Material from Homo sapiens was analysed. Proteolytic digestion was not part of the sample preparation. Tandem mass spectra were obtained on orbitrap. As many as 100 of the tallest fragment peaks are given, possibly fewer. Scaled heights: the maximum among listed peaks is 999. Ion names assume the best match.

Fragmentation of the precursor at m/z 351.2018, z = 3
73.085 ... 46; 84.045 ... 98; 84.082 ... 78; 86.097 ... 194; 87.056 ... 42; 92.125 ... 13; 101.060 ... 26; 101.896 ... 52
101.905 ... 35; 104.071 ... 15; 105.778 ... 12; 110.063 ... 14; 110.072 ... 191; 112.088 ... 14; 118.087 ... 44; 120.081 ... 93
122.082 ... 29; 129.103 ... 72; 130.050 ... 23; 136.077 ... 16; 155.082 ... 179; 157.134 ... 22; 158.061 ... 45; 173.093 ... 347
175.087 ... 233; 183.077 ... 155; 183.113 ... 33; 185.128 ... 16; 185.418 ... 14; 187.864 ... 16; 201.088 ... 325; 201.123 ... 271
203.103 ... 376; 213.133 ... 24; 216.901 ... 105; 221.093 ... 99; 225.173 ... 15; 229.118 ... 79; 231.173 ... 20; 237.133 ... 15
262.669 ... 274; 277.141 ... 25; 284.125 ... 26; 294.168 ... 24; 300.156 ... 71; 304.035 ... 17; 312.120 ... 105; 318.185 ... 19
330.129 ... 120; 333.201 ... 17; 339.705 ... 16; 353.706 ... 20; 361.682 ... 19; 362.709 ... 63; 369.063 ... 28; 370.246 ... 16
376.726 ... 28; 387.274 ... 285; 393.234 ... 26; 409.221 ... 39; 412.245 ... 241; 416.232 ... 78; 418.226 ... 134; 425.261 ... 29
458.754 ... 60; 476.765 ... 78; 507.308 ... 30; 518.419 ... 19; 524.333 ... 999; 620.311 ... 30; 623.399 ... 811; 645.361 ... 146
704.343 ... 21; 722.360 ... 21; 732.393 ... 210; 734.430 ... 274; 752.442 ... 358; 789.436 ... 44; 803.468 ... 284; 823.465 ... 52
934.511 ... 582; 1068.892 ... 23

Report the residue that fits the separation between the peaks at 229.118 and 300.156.
The gap equals 71.038 and corresponds to alanine (A), which has a residue mass of 71.037.

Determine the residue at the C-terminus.
V (valine).

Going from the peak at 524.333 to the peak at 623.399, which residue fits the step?
Observed 99.066, residue mass 99.068, matched to valine (V).

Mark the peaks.
84.045 -> imm. E-H2O, 86.097 -> imm. L/I, 110.072 -> imm. H, 112.088 -> imm. R-NH3, 118.087 -> y1, 173.093 -> internal-EA-CO, 183.077 -> internal-EA-H2O, 201.088 -> internal-EA, 201.123 -> a2, 229.118 -> b2, 231.173 -> y2, 237.133 -> internal-VH, 262.669 -> y4^2, 294.168 -> internal-HR, 300.156 -> b3, 312.120 -> internal-EAE-H2O, 330.129 -> internal-EAE, 370.246 -> y3-NH3, 376.726 -> y6^2, 387.274 -> y3, 393.234 -> internal-VHR, 412.245 -> y7^2, 458.754 -> b8-H2O^2, 476.765 -> y8^2, 507.308 -> y4-NH3, 524.333 -> y4, 623.399 -> y5, 734.430 -> y6-H2O, 752.442 -> y6, 934.511 -> b8

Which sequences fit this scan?
VEAEVHRLV (very high, 99%)

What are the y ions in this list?
y1, y2, y3, y4, y5, y6, y7 and y8.

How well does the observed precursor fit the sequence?
Taking 351.2013 as the calculated m/z, the error equals +1.3 ppm.

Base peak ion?
m/z 524.333 is assigned as y4, that is, the last 4 residues (HRLV), charge 1+.